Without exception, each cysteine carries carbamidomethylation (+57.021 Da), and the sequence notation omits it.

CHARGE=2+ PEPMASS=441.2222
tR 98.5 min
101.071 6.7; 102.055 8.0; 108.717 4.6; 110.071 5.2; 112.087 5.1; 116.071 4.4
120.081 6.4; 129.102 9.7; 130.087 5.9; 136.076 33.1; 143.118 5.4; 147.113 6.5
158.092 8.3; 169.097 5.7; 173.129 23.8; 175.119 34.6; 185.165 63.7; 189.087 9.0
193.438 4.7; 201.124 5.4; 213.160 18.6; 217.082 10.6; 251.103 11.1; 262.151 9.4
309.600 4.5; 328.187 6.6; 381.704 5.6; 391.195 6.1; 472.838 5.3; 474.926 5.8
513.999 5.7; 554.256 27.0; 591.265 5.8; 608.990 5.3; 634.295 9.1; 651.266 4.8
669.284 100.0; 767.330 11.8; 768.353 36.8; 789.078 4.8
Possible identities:
* IVDYSER (confidence 0.99)
Modified residues: none; Chemical formula: C38H60N10O14; Bond coverage: 5 of 6; Precursor neutral mass: 880.430 Da
Peaks accounted for:
* 175.119 = y1
* 391.195 = y3
* 554.256 = y4
* 669.284 = y5
* 768.353 = y6
* 213.160 = b2
* 328.187 = b3
* 158.092 = y1-NH3
* 185.165 = a2
* 189.087 = SE-CO internal
* 217.082 = SE internal
* 251.103 = YS internal
* 102.055 = imm. E
* 112.087 = imm. R-NH3
* 136.076 = imm. Y

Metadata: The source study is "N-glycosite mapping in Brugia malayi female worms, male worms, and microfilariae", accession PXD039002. Species: Brugia malayi. Sample conditions: material: whole worms; time: adult male; treatment: PNGase F deglycosylation in 18O water; extract: total tryptic peptides (no enrichment). Protease for the digest: trypsin. Mass spectrometer: Q Exactive.